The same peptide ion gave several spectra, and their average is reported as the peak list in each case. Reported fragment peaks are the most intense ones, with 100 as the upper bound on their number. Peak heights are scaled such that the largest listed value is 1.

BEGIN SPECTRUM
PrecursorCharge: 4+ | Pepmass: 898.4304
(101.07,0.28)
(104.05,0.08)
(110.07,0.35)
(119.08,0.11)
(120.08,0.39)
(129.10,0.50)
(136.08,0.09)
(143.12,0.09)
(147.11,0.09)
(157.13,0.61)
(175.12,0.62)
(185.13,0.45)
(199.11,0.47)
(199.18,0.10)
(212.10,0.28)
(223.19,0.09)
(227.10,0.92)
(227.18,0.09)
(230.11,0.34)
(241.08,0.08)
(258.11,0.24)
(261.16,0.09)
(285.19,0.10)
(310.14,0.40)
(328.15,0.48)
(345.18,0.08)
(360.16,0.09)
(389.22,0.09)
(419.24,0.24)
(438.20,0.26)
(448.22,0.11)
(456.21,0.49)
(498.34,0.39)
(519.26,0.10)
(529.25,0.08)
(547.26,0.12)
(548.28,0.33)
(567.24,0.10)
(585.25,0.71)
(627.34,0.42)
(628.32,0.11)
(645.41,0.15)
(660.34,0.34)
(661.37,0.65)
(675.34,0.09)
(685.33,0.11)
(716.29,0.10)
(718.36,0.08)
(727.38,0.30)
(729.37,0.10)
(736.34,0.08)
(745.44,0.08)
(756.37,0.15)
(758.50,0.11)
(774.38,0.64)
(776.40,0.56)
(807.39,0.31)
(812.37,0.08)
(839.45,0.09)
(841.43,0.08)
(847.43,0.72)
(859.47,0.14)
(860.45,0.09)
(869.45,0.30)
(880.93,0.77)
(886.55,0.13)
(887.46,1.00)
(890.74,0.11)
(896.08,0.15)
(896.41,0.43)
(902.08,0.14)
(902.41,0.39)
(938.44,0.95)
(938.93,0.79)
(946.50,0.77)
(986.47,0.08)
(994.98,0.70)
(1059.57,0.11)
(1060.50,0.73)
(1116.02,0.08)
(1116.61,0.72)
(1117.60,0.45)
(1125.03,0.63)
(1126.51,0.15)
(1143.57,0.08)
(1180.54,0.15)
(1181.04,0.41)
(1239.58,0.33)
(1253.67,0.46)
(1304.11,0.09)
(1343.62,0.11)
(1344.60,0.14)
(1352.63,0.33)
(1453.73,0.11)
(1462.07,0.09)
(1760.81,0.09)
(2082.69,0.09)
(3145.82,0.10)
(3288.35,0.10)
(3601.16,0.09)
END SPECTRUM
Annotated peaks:
mz,ion
175.12,y1+ +R
419.24,y3+ +MI
548.28,y4+ +E
661.37,y5+ +I
776.40,y6+ +D
847.43,y7+ +A
946.50,y8+ +V
1059.57,y9+ +I
1116.61,y10+ +G
1253.67,y11+ +H
627.34,y11++
1453.73,y13+ +AE
727.38,y13++
807.39,y14++ +C[Carbamidomethyl]
880.93,y15++ +F
938.44,y16++ +D
994.98,y17++ +L
1060.50,y18++ +M
1125.03,y19++ +E
1239.58,y21++ +TQ
1304.11,y22++ +E
1352.63,y23++ +P
902.08,y23+++
185.13,b2+ +AI
547.26,b6+
660.34,b7+ +I
774.38,b9+ +GG
887.46,b10+ +I
718.36,y13-H2O++
986.47,y17-NH3++
1116.02,y19-H2O++
1180.54,y20-NH3++
1343.62,y23-H2O++
529.25,b6-H2O+
756.37,b9-H2O+
869.45,b10-H2O+
157.13,a2+
519.26,a6+
859.47,a10+
199.11,int(PE-CO)
212.10,int(TQ-H2O)
227.10,int(PE)
230.11,int(TQ)
258.11,int(QE)
310.14,int(PET-H2O)
328.15,int(PET)
360.16,int(MLD)
456.21,int(PETQ)
585.25,int(PETQE)
716.29,int(PETQEM)
101.07,imm Q
104.05,imm M
110.07,imm H
120.08,imm F
902.41,y23+++ isotope
938.93,y16++ isotope
1117.60,y10+ isotope
1181.04,y20-NH3++ isotope
Call: AIAGSM[Oxidation]IGGIPETQEMLDFC[Carbamidomethyl]AEHGIVADIEMIR [99%]
Mods: oxidation on M6 and carbamidomethylation on C20
Formula: C153H248N40O51S4
Calculated mass: 3589.6925 Da
Share of listed intensity explained: 81%
Backbone bonds with an ion: 24 of 32
Source protein: Aldehyde reductase YahK (yahK, P75691)

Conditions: The sample under study is from Escherichia coli. Fragmentation technique: HCD.